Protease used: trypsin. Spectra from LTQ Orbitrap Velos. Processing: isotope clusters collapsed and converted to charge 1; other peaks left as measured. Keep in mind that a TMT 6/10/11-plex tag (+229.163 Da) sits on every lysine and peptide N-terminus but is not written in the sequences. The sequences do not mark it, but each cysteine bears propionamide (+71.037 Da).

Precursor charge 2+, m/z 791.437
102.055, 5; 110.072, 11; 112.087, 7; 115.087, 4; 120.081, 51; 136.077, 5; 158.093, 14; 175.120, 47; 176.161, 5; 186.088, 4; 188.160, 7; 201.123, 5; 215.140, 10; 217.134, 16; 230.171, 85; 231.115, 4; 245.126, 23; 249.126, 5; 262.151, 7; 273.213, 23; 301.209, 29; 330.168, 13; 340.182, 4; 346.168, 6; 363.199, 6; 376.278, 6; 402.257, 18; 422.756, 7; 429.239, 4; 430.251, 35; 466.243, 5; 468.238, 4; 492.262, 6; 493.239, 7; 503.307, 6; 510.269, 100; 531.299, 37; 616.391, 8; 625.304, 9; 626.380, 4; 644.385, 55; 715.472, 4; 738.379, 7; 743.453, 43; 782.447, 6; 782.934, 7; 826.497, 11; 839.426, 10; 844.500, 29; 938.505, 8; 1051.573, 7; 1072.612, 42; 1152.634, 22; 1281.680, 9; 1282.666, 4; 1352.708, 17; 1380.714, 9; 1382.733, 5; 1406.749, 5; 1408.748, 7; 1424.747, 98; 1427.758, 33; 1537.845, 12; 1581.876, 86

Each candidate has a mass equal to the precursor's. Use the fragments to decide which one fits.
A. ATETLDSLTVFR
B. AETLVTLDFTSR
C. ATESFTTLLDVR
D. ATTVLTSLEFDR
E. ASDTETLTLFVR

The answer is B. The counts of b and y ions that match are 6 for A, 18 for B, 6 for C, 5 for D and 3 for E.

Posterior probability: 99%
Peak labels:
510.269	y4
1581.876	parent
230.171	tag ion
644.385	b4
120.081	F immonium
175.120	y1
743.453	b5
1072.612	b8
531.299	b3
430.251	b2
301.209	b1
844.500	b6
273.213	a1
245.126	y2-NH3
1152.634	y10
402.257	a2
158.093	y1-NH3
330.168	internal-TLD
826.497	b6-H2O
215.140	internal-TL
839.426	y7
1281.680	y11
625.304	y5
616.391	a4
938.505	y8
262.151	y2
493.239	y4-NH3
738.379	y6
782.934	parent-NH3²⁺
1051.573	y9
112.087	R-NH3 immonium
492.262	y4-H2O
503.307	a3
346.168	y3-NH3
363.199	y3
201.123	internal-VT
249.126	internal-FT
102.055	E immonium
429.239	internal-VTLD
231.115	internal-FT-H2O
626.380	b4-H2O